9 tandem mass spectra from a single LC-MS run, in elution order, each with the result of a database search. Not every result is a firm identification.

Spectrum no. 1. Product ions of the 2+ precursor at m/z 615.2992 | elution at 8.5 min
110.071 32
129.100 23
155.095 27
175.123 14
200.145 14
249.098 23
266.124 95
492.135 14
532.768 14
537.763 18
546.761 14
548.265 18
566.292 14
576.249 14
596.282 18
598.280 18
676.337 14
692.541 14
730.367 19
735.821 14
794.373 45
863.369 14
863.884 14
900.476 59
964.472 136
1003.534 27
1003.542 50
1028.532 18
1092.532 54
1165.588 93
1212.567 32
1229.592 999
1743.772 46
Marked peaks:
548.265 → y5
794.373 → y7 +M(+15.99)V
964.472 → y9 +GI
1092.532 → y10 +Q
546.761 → y10++
266.124 → b2 +HQ
730.367 → y7-CH4SO
900.476 → y9-CH4SO
1028.532 → y10-CH4SO
249.098 → b2-NH3
1229.592 → precursor
110.071 → immonium H
Possible peptides:
1. HQGIM(+15.99)VGMGQR, high
Calculated mass: 1228.5805 Da; Observed mass: 1228.584 Da; Residues the ladder does not order: G3-I4, M5-V6, G7-R11

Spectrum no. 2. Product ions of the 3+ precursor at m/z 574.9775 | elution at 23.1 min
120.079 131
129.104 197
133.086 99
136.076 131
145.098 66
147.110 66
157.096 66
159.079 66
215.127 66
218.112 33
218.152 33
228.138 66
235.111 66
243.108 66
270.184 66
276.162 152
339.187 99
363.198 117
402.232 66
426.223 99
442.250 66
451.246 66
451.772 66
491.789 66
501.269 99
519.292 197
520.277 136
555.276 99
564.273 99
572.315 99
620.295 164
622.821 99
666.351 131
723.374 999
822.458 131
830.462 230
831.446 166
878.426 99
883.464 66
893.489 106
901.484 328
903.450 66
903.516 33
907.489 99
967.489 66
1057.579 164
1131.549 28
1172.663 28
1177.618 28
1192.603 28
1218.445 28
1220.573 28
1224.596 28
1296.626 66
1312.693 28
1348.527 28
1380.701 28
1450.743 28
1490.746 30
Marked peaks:
276.162 → y2 +TR
363.198 → y3 +S
519.292 → y5 +GV
666.351 → y6 +F
723.374 → y7 +G
822.458 → y8 +V
893.489 → y9 +A
620.295 → b6
830.462 → b8 +PL
901.484 → b9 +A
451.246 → b9++
1057.579 → b11 +VG
501.269 → y5-H2O
883.464 → b9-H2O
520.277 → b11-H2O++
622.821 → b13-NH3++
129.104 → internal VG-CO
157.096 → internal VG
120.079 → immonium F
Possible peptides:
1. KFAGDTPLAVGFGVSTR, very high
Calculated mass: 1721.9101 Da; Observed mass: 1721.911 Da; Residues the ladder does not order: K1-T6, P7-L8, G13-V14, T16-R17

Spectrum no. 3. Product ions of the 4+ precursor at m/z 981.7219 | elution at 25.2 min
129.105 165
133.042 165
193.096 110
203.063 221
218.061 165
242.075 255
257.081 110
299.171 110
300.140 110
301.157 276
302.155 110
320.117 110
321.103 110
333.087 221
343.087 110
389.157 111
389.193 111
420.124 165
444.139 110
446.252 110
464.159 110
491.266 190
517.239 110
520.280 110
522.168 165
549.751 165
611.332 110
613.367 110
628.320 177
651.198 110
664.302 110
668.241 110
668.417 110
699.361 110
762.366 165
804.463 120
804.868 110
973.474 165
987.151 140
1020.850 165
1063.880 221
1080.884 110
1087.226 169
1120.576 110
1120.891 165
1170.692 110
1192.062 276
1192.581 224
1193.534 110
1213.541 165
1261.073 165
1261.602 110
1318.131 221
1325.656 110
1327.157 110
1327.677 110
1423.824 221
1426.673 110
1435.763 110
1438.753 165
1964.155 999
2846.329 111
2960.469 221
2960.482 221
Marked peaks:
491.266 → y4
628.320 → y5 +H
699.361 → y6 +A
762.366 → y21+++
218.061 → b2 +GC(+57.02)
333.087 → b3 +D
420.124 → b4 +S
668.241 → b6 +FT
133.042 → immonium C(cam)
Possible peptides:
1. GC(+57.02)DSFTAQVIVLNHPGQISAGYSPVLDC(+57.02)HTAHIAC(+57.02)K, low
Observed mass: 3922.858 Da

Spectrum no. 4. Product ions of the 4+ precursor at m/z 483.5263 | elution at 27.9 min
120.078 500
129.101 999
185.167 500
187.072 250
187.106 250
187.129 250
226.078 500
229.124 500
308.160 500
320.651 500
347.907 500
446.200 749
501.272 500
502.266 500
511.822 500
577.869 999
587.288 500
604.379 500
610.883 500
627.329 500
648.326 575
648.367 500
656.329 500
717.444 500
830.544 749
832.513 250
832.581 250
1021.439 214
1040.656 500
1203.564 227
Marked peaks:
717.444 → y6
830.544 → y7 +I
1040.656 → y9 +PL
577.869 → y10++ +N
501.272 → b5
648.326 → b6 +F
129.101 → y1-H2O
120.078 → immonium F
Possible peptides:
1. SGKVEFENPLILLSEKK, moderate
2. SGKVEFENPLLLLSEKK, very low
The I/L forms fit the peaks equally well.
Observed mass: 1930.076 Da

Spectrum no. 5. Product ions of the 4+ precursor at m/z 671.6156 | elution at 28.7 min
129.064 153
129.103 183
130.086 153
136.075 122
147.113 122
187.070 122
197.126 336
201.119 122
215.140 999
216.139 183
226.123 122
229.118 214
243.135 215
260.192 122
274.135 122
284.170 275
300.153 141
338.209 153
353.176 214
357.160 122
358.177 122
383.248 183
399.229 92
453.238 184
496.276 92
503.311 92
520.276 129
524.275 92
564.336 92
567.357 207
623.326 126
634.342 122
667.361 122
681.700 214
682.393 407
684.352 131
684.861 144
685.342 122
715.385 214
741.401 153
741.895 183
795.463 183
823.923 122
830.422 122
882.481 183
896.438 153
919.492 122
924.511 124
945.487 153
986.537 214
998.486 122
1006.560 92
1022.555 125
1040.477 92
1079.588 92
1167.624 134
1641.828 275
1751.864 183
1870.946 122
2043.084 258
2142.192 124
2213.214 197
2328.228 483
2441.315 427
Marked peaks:
147.113 → y1 +K
284.170 → y2 +H
567.357 → y5 +AIV
682.393 → y6 +D
795.463 → y7 +L
924.511 → y8 +E
520.276 → y9++ +D
882.481 → y16++
634.342 → y17+++ +H
986.537 → y18++ +A
2043.084 → y19 +A
681.700 → y19+++
2142.192 → y20 +V
2213.214 → y21 +A
2328.228 → y22 +D
2441.315 → y23 +L
243.135 → b2 +EI
129.103 → y1-H2O
130.086 → y1-NH3
338.209 → b3-H2O
453.238 → b4-H2O
524.275 → b5-H2O
1870.946 → b18-H2O
215.140 → a2
667.361 → precursor-NH3++++
187.070 → internal DA
229.118 → internal LD
300.153 → internal LDA
Possible peptides:
1. EILDAVAAHVRPGITTDELDAIVHK, very high
Calculated mass: 2682.4341 Da; Observed mass: 2682.433 Da; Residues the ladder does not order: E1-I2, V10-T16, A21-V23

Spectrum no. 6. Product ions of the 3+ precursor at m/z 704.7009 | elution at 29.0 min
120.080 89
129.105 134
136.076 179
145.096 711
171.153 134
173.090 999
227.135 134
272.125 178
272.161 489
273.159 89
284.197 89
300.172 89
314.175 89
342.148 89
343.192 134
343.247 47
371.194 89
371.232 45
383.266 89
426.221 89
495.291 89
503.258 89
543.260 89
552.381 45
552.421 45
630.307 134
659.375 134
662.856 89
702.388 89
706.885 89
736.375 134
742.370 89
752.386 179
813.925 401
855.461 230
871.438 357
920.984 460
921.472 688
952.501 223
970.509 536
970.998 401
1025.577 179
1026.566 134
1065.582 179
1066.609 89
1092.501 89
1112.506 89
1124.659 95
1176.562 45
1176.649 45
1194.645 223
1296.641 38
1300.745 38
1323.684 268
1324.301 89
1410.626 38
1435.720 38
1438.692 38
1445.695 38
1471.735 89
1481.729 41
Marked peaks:
495.291 → y4
752.386 → y6 +EQ
952.501 → y8 +SL
1065.582 → y9 +I
1194.645 → y10 +E
1323.684 → y11 +E
813.925 → y14++ +GVF
871.438 → y15++ +D
920.984 → y16++ +V
970.509 → y17++ +V
173.090 → b2 +TA
272.161 → b3 +V
371.232 → b4 +V
1176.649 → y10-H2O
1471.735 → b14-H2O
145.096 → a2
272.125 → internal VDG
314.175 → internal VVD
371.194 → internal LEQ
120.080 → immonium F
136.076 → immonium Y
Possible peptides:
1. TAVVDGVFEEISLEQYKGK, very high
Calculated mass: 2111.0787 Da; Observed mass: 2111.081 Da; Residues the ladder does not order: T1-A2, G6-F8, S12-L13, E14-Q15, Y16-K19

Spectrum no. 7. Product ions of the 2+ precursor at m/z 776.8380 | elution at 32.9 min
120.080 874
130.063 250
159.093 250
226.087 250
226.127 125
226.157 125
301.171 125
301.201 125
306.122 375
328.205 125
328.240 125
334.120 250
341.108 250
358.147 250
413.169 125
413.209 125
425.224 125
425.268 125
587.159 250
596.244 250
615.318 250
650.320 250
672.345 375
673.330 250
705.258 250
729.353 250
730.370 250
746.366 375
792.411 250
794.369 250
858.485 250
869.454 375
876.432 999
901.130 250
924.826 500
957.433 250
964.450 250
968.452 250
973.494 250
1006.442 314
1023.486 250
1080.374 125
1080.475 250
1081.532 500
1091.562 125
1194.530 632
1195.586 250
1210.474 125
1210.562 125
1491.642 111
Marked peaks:
615.318 → y5
672.345 → y6 +G
729.353 → y7 +G
876.432 → y8 +F
1023.486 → y9 +F
341.108 → b4-H2O
120.080 → immonium F
Possible peptides:
1. GDDANGFFGGFFSSK, high
Calculated mass: 1551.6630 Da; Observed mass: 1551.661 Da; Residues the ladder does not order: G1-G6, F11-K15

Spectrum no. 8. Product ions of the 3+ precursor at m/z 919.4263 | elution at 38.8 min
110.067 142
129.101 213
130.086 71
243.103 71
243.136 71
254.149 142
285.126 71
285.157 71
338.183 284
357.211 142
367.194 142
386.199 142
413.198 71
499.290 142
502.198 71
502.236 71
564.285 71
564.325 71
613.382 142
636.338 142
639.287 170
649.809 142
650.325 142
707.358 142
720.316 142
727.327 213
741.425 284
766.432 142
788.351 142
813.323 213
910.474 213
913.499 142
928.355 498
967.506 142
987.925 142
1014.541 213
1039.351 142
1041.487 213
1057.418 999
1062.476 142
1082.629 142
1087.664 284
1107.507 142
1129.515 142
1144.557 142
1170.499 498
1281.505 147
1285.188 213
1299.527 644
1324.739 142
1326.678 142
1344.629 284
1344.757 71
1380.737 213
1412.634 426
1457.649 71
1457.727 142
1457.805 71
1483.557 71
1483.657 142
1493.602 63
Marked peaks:
338.183 → y2 +YR
813.323 → y7
928.355 → y8 +D
1057.418 → y9 +E
1170.499 → y10 +I
1299.527 → y11 +E
1412.634 → y12 +L
1483.657 → y13 +A
357.211 → b3 +DKI
741.425 → b7
1344.629 → b13
1457.727 → b14 +L
1281.505 → y11-H2O
564.285 → b11-H2O++
243.136 → internal IE
Possible peptides:
1. DKIEAALSDAMQALEIEDSSADDYR, high
Calculated mass: 2755.2494 Da; Observed mass: 2755.257 Da; Residues the ladder does not order: D1-I3, E4-L7, S8-Q12, S19-D23, Y24-R25

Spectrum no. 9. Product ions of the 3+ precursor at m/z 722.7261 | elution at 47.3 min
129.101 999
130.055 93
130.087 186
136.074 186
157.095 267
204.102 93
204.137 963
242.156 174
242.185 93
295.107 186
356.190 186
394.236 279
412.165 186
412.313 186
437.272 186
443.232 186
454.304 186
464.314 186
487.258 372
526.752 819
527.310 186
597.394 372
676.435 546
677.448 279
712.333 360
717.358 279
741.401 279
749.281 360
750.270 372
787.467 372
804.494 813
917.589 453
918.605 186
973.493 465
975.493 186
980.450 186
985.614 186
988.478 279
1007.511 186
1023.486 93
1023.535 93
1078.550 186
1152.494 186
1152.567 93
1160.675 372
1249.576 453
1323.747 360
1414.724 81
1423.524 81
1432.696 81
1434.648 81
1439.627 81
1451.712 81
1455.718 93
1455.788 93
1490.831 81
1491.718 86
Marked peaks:
204.137 → y2 +GK
676.435 → y6
804.494 → y7 +Q
917.589 → y8 +L
1160.675 → y10 +DQ
1323.747 → y11 +Y
157.095 → b2 +GV
356.190 → b5 +AGA
1249.576 → b13
130.087 → y1-NH3
787.467 → y7-NH3
394.236 → y7-NH3++
988.478 → b11-H2O
129.101 → a2
454.304 → internal LQVI
136.074 → immonium Y
Possible peptides:
1. GVAGAGVISMYDQLQVILFGK, high
Calculated mass: 2165.1555 Da; Observed mass: 2165.156 Da; Residues the ladder does not order: G1-V2, A3-A5, G6-M10, D12-Q13, V16-F19, G20-K21

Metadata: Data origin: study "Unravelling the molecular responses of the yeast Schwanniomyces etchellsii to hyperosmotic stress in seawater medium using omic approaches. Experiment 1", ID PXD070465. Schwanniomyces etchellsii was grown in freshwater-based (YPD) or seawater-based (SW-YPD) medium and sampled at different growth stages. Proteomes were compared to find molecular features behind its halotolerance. Experimental condition: organism: Schwanniomyces etchellsii; strain: CECT 11406; material: yeast cells. Enzyme used for proteolysis: trypsin. MS used: TripleTOF 6600+.